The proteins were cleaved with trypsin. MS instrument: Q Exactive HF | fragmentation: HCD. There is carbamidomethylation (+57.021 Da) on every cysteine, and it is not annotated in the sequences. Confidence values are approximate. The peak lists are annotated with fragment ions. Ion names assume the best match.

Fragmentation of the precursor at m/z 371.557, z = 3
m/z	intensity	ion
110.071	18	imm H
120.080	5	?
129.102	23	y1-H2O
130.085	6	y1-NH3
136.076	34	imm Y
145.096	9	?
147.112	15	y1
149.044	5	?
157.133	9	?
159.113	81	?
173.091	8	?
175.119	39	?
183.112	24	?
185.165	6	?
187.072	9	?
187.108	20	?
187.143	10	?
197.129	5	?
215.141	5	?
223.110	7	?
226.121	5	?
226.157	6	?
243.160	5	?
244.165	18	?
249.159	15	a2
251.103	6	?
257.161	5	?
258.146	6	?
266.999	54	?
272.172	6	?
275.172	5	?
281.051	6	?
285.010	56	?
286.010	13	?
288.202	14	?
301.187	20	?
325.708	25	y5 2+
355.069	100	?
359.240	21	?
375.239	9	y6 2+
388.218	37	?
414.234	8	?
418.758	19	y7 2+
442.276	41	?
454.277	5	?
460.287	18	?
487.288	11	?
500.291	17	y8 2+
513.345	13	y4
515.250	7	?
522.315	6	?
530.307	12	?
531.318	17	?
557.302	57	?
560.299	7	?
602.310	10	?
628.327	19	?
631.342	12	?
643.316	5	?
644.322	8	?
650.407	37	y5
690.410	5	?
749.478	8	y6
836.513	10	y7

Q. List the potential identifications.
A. LYSVHRPIK
Confidence: 0.98

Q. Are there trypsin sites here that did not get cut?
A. There are none.